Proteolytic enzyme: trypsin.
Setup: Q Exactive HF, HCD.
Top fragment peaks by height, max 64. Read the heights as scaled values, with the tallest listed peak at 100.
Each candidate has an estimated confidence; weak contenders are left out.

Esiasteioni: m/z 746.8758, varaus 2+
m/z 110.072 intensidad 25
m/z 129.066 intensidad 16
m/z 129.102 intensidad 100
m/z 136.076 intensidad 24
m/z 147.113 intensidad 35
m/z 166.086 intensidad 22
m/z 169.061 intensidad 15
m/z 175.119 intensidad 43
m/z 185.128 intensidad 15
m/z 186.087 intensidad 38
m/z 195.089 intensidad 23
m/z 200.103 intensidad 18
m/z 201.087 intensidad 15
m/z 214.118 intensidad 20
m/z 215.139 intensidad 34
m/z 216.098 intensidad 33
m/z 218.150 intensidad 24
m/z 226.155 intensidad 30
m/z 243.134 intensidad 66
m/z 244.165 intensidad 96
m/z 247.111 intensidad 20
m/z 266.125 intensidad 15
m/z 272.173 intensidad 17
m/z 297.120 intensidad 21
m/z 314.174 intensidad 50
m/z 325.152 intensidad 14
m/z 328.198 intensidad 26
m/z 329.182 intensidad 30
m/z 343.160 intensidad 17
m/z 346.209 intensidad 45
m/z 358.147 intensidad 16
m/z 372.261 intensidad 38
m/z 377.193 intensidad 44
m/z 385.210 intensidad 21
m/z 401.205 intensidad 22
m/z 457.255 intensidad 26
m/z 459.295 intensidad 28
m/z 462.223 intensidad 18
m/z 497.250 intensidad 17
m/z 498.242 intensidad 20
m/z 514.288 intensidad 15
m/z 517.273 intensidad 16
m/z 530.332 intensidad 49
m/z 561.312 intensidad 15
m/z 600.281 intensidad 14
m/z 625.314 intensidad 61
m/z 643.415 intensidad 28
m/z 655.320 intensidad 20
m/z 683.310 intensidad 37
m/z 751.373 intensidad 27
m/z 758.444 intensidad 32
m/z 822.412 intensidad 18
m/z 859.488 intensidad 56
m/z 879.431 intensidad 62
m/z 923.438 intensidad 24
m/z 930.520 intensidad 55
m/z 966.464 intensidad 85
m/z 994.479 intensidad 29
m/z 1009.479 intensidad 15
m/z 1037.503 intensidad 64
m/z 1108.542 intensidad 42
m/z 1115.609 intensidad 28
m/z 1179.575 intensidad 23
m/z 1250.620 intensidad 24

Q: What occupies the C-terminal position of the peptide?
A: R, arginine.

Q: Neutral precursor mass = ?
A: 1491.737 Da, from (m/z − 1.00728) × 2.

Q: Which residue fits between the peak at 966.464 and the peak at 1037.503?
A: That is a gap of 71.039, so it matches alanine (A) (residue mass 71.037).

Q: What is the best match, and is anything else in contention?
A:
1) LEAAAASGASFSSAPR	very high, 99%

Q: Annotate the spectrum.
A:
y1	175.119
internal-AAA	214.118
a2	215.139
internal-ASG	216.098
b2	243.134
y2	272.173
b3	314.174
internal-EAAA	343.160
b4	385.210
y5	517.273
y7	751.373
y8	822.412
y9	879.431
y10	966.464
y11	1037.503
y12	1108.542
y13	1179.575
y14	1250.620
Another precursor seems to contribute: VM(ox)IHQPSGGAQGQATDIAIQAK (3+), giving y1 147.113, y2 218.150, b2 247.111, y3 346.209, y4 459.295, y5 530.332, b5 625.314, y6 643.415, y7 758.444, y8 859.488, b9 923.438, b10 994.479, y11 1115.609